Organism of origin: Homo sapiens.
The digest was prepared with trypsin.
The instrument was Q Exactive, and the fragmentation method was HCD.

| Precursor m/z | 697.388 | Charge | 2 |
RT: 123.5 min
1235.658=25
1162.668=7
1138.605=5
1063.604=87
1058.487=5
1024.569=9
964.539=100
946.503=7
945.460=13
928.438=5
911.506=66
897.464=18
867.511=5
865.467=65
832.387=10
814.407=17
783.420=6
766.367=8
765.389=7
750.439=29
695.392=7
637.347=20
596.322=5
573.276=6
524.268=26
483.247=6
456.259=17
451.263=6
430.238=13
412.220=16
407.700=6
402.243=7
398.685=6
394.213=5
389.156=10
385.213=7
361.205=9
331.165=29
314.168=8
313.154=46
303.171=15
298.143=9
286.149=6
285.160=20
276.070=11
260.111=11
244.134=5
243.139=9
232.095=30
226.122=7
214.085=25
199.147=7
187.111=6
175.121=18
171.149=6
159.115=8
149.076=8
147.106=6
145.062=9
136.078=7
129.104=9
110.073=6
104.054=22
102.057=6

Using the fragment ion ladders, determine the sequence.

The precursor sits at m/z 697.388 with charge 2+, so the neutral mass is 1392.761 Da.

y ladder (C-terminus first), start = water + proton (19.018):
y1 175.121: +156.103 = R
y2 361.205: +186.084 = W
y3 524.268: +163.063 = Y
y4 637.347: +113.079 = L/I
y5 750.439: +113.092 = L/I
y6 865.467: +115.028 = D
y7 964.539: +99.072 = V
y8 1063.604: +99.065 = V
y9 1162.668: +99.064 = V
MH+ - last y ion: 231.10 = a gap, not read here

b series, read from the N-terminus, beginning at a proton (1.007):
b2 145.062: +144.055 = maybe G + S; order not shown
b3 232.095: +87.033 = S
b4 331.165: +99.070 = V
b5 430.238: +99.073 = V

That gives [144.055 Da]SVVVDLLYWR; these steps do not settle the rest. Mass does not tell L from I, so L stands for either.

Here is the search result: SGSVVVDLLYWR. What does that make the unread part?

SG accounts for the 144.055 gap (calc. 144.053).
Calculated mass 1392.740 Da; observed 1392.761 Da.

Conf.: 0.99
Fragment assignments: 136.078 -> imm(Y); 145.062 -> b2; 159.115 -> int(SV-CO); 171.149 -> int(VV-CO); 175.121 -> y1; 187.111 -> int(SV); 199.147 -> int(VV); 214.085 -> b3-H2O; 226.122 -> int(GSV-H2O); 232.095 -> b3; 244.134 -> int(GSV); 303.171 -> a4; 313.154 -> b4-H2O; 331.165 -> b4; 361.205 -> y2; 412.220 -> b5-H2O; 430.238 -> b5; 524.268 -> y3; 637.347 -> y4; 750.439 -> y5; 865.467 -> y6; 964.539 -> y7; 1063.604 -> y8; 1162.668 -> y9